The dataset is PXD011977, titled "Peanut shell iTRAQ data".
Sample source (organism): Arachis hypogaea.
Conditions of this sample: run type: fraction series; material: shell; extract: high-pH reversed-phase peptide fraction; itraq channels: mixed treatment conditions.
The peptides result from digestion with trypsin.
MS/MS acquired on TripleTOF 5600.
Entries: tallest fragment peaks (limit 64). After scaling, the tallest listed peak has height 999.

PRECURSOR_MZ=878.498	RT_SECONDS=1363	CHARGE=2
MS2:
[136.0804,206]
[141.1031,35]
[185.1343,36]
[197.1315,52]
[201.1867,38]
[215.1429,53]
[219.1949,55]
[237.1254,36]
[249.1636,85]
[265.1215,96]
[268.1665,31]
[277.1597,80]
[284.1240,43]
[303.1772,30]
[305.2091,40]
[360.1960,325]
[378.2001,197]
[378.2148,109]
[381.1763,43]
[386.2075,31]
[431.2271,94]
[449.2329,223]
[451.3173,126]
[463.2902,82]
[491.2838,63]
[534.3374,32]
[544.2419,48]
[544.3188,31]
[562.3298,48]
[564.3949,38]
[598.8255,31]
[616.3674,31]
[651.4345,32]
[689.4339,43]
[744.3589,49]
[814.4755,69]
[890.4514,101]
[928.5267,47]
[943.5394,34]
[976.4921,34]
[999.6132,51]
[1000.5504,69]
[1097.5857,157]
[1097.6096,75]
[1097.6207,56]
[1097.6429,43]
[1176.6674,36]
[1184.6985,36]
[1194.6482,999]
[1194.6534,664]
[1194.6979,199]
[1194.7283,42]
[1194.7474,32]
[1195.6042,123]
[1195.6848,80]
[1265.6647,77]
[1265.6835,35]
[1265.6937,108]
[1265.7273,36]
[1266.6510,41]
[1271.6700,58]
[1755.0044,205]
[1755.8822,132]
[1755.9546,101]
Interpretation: ITYIAPPGEYSLK[+304.2054], confident, 99%
PTMs: an iTRAQ 8-plex tag on K13 | Chemical formula: C76[13C]7H130N17[15N]O23 | Share of listed intensity explained: 34% | Bonds covered: 10 of 12 | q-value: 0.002 | Protein match: V-type proton ATPase catalytic subunit A (Ahy_A04g021649, A0A445DLJ6) | Location: 262-274 | Protein's organism: Arachis hypogaea | Neutral mass: 1754.981 Da
Assignments:
451.3173  y1
564.3949  y2
651.4345  y3
943.5394  y5
1000.5504  y6
1097.6096  y7
1194.6534  y8
1265.6937  y9
215.1429  b2
378.2001  b3
491.2838  b4
562.3298  b5
1176.6674  y8-H2O
197.1315  b2-H2O
360.1960  b3-H2O
544.3188  b5-H2O
463.2902  a4
284.1240  int(PGE)
381.1763  int(PPGE)
305.2091  tag ion